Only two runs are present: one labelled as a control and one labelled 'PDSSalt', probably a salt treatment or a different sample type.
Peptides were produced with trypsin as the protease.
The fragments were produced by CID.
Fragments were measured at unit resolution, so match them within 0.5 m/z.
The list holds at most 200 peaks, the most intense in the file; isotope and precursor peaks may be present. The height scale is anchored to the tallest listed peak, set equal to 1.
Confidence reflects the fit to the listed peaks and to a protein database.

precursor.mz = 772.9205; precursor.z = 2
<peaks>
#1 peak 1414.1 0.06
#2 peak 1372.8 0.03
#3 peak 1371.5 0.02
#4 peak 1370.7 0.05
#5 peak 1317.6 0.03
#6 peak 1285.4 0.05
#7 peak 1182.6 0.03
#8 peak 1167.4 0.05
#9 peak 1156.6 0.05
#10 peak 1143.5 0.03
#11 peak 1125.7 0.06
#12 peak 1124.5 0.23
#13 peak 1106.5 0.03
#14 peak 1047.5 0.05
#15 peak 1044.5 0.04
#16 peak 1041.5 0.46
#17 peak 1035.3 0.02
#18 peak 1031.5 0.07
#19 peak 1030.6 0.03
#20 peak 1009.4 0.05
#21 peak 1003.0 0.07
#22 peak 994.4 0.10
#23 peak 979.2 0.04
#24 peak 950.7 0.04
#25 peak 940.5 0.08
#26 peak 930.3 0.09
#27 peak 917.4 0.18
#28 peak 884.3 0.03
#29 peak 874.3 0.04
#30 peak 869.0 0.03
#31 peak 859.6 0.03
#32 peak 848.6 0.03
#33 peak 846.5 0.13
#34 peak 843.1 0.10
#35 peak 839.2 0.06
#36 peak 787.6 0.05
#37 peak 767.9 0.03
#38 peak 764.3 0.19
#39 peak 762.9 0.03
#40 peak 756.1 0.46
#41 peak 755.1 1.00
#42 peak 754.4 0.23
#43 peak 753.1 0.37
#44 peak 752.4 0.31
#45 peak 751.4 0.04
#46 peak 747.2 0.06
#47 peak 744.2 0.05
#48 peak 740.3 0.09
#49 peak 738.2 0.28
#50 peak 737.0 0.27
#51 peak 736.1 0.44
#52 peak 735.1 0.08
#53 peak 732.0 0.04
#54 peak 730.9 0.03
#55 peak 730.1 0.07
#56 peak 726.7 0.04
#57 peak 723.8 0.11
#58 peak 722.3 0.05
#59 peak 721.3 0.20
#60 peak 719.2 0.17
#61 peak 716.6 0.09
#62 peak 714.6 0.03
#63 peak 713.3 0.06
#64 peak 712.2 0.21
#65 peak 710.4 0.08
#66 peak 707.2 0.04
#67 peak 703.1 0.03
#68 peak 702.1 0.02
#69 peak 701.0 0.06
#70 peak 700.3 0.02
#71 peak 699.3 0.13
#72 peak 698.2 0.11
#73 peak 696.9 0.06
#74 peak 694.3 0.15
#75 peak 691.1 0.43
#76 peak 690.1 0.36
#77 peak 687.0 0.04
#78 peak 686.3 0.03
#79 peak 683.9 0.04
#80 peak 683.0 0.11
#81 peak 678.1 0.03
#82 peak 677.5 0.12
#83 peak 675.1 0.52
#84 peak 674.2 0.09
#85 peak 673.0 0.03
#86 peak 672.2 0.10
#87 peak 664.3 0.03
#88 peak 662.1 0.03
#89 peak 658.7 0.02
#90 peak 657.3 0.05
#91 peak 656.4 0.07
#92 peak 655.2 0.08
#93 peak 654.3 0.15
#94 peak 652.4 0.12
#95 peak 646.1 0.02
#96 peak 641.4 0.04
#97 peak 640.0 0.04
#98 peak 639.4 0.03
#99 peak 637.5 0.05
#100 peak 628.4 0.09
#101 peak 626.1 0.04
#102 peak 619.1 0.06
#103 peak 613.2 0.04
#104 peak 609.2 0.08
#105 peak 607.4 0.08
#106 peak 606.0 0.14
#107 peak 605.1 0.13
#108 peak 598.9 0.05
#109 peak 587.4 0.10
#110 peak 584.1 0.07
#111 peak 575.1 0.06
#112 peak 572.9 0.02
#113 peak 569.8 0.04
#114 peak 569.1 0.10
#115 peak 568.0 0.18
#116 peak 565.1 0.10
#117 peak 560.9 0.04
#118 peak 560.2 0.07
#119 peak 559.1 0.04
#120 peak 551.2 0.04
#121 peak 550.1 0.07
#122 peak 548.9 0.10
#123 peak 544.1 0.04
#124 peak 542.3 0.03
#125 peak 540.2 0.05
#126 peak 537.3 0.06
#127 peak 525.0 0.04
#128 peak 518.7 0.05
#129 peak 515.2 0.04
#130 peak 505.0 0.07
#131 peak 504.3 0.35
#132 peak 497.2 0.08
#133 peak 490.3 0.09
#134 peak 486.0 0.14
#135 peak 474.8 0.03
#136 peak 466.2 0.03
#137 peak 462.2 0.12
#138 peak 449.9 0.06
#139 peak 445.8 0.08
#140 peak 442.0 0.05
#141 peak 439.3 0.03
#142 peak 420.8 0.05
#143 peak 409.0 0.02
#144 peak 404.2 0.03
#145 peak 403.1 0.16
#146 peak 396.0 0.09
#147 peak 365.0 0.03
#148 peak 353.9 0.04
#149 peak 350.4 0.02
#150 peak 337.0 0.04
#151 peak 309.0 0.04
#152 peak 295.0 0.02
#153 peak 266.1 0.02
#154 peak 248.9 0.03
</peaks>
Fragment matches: y3 +DLR = 403.1, y4 +T = 504.3, y5 +T = 605.1, y7 +QI = 846.5, y8 +A = 917.4, y9 +I = 1030.6, b4 = 515.2, b5 +I = 628.4, b6 +A = 699.3, b8 +QI = 940.5, b9 +T = 1041.5, b12 +TDL = 1370.7, y5-H2O = 587.4, b4-H2O = 497.2, b10-H2O = 1124.5, y3 isotope = 404.2
Sequence: (+42.01)-MDLLIAQITTDLR
Match probability: 99%
Other candidates: -
PTMs: acetylation on the N-terminus; Monoisotopic mass: 1543.8280 Da; Intensity explained: 15%; Backbone bonds with an ion: 7 of 12; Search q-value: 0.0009; Precursor neutral mass: 1543.826 Da; Order not fixed by the main ion series: M1-L4, Q7-I8, D11-L12